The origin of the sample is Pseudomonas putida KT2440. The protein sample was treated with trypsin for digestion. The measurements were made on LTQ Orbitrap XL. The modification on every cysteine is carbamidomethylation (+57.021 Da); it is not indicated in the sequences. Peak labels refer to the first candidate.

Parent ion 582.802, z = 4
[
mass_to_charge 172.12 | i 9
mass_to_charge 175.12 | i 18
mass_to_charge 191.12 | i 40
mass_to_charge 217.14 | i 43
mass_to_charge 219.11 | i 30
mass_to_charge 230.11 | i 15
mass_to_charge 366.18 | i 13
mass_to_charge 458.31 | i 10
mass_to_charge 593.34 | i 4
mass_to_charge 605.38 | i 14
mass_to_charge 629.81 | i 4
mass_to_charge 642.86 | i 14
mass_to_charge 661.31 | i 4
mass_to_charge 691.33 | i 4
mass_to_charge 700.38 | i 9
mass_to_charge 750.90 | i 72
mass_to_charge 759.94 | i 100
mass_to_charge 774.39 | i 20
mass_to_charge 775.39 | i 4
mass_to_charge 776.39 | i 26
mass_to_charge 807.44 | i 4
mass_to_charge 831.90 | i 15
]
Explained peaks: y(1) 175.12; a(2) 191.12; b(2) 219.11; b(3) 366.18; y(5) 661.31; y(12)²⁺ 691.33; y(6) 774.39; y(14)²⁺ 776.39; y(15)-NH3²⁺ 831.90
Hits:
- AFFAVIQGLNADGHLLAYHDR - fairly confident
PTMs: none
Chemical formula: C107H158N30O29
Theoretical neutral mass: 2327.1811 Da
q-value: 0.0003
From protein: Phosphoribosylformylglycinamidine synthase (purL, Q88P16)
Location: 865-885
Taxon: Pseudomonas putida
Precursor neutral mass: 2327.179 Da
Order taken from the database: A1-F2, A4-Q7, G8-L9, N10-L15, A17-D20